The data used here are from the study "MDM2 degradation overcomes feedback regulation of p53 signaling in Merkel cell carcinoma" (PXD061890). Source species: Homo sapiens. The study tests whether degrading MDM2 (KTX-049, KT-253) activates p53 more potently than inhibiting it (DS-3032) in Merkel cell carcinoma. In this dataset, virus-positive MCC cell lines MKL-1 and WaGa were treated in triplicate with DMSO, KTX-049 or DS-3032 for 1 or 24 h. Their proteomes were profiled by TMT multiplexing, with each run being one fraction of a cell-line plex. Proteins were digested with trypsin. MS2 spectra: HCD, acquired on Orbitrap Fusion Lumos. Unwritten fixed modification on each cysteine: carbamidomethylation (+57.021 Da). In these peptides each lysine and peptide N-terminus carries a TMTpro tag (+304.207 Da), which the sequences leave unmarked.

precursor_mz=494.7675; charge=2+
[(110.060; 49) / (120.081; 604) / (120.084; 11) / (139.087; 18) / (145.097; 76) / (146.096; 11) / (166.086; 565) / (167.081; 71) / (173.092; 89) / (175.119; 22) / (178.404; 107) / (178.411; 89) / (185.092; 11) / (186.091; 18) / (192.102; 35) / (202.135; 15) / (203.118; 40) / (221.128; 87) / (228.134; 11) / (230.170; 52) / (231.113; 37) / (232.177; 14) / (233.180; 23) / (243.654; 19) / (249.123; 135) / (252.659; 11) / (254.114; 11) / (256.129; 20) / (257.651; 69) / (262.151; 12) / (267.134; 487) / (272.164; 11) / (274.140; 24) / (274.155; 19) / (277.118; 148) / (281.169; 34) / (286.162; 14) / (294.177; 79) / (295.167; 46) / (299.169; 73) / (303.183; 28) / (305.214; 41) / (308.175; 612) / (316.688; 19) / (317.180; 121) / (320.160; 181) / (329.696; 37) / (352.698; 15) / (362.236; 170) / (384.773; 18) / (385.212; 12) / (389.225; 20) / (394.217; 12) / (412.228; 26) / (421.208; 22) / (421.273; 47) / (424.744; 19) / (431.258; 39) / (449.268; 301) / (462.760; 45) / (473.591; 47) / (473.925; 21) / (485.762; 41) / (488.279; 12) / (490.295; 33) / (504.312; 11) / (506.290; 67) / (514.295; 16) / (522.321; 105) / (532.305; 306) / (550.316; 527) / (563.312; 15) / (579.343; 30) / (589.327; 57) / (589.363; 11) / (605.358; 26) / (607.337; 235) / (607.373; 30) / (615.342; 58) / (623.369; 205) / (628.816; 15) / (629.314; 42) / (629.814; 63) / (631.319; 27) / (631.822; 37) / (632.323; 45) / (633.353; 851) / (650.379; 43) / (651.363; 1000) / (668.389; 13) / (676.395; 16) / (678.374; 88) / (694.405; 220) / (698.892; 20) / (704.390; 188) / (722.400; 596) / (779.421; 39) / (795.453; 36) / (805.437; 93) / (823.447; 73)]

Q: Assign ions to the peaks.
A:
mz,ion
166.09,y1
267.13,y2
362.24,b1
449.27,b2
550.32,b3
651.36,b4
722.40,b5
823.45,b6
249.12,y2-H2O
320.16,y3-H2O
421.21,y4-H2O
431.26,b2-H2O
532.31,b3-H2O
633.35,b4-H2O
704.39,b5-H2O
805.44,b6-H2O
421.27,a2
522.32,a3
623.37,a4
694.41,a5
795.45,a6
485.76,p-H2O++
145.10,int(TA-CO)
173.09,int(TA)
256.13,int(TTA-H2O)
274.14,int(TTA)
120.08,imm F
305.21,intact tag

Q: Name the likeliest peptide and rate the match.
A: GSTTATF
Assignment confidence: 99%

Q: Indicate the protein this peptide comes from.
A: Glucose-6-phosphate 1-dehydrogenase (G6PD, P11413), residues 331 to 337.

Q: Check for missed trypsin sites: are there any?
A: No missed cleavages.